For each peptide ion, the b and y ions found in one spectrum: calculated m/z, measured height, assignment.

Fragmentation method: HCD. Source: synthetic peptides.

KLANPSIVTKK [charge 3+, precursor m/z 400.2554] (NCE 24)
147.113 (5)[y1] 188.631 (1)[y3²⁺] 214.137 (1)[b4²⁺]
238.166 (12)[y4²⁺] 242.186 (1)[b2] 262.663 (4)[b5²⁺]
275.208 (7)[y2] 294.708 (9)[y5²⁺] 306.179 (16)[b6²⁺]
313.223 (1)[b3] 338.224 (1)[y6²⁺] 362.721 (1)[b7²⁺]
376.255 (31)[y3] 386.750 (28)[y7²⁺] 412.255 (1)[b8²⁺]
427.266 (46)[b4] 443.771 (5)[y8²⁺] 462.779 (1)[b9²⁺]
475.324 (100)[y4] 479.290 (10)[y9²⁺] 524.319 (2)[b5]
526.827 (3)[b10²⁺] 535.832 (21)[y10²⁺] 588.408 (68)[y5]
611.351 (34)[b6] 675.440 (10)[y6] 724.435 (13)[b7]
772.493 (5)[y7] 823.504 (1)[b8] 886.536 (1)[y8]
924.551 (1)[b9] 957.573 (1)[y9]

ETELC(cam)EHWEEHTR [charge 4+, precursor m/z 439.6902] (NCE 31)
175.119 (16)[y1] 207.116 (19)[y3²⁺] 231.098 (9)[b2]
271.638 (10)[y4²⁺] 276.167 (30)[y2] 332.155 (10)[y7³⁺]
336.159 (2)[y5²⁺] 375.169 (3)[y8³⁺] 413.226 (34)[y3]
428.512 (71)[y9³⁺] 466.207 (39)[y10³⁺] 497.728 (76)[y7²⁺]
542.268 (28)[y4] 562.249 (27)[y8²⁺] 633.255 (16)[b5]
642.265 (100)[y9²⁺] 671.311 (30)[y5] 698.807 (18)[y10²⁺]
763.328 (2)[y11²⁺] 857.390 (44)[y6] 994.449 (5)[y7]

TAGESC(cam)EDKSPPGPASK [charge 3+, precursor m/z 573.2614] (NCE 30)
147.113 (5)[y1] 173.092 (21)[b2] 234.145 (2)[y2]
327.184 (12)[y7²⁺] 402.235 (3)[y4] 459.256 (2)[y5]
556.309 (13)[y6] 636.798 (6)[y12²⁺] 653.362 (18)[y7]
680.314 (21)[y13²⁺] 740.394 (8)[y8] 744.835 (5)[y14²⁺]
773.346 (100)[y15²⁺] 808.865 (7)[y16²⁺] 1065.415 (2)[b10]